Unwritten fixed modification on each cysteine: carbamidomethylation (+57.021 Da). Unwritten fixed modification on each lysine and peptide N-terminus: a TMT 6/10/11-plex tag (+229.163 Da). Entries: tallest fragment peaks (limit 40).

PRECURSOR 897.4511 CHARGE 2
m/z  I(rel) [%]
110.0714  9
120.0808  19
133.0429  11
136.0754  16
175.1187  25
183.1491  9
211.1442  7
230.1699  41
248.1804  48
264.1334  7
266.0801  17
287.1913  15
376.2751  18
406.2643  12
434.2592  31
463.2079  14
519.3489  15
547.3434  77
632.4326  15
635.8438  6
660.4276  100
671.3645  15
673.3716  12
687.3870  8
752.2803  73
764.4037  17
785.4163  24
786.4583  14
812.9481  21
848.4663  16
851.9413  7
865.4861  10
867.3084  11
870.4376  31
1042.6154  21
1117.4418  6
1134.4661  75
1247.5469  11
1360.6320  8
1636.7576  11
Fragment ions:
y1 +R 175.1187
y4 +ACG 463.2079
y6 +CE 752.2803
y7 +N(+0.98) 867.3084
y10 +PGL 1134.4661
y11 +L 1247.5469
y12 +L 1360.6320
b1 +G 287.1913
b2 +F 434.2592
b3 +L 547.3434
b4 +L 660.4276
b8 1042.6154
y10-NH3 1117.4418
a2 406.2643
a3 519.3489
a4 632.4326
int. LP-CO 183.1491
int. LP 211.1442
immonium F 120.0808
immonium C(cam) 133.0429
intact tag 230.1699
Peptide: GFLLPGLN(+0.98)CEACGR (confidence 99%)
Mods: deamidation on N8
Calculated mass: 1792.8803 Da
Intensity explained: 66%
Bonds covered: 8 of 13
Organism: Oceanidesulfovibrio marinus

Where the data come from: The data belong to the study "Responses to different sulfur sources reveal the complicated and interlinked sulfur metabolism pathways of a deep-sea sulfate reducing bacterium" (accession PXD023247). The sample under study is from Oceanidesulfovibrio marinus. Experimental condition: run type: fraction series; strain: CS1; material: cells. The proteins were cleaved with trypsin. Measured on Q Exactive Plus (HCD).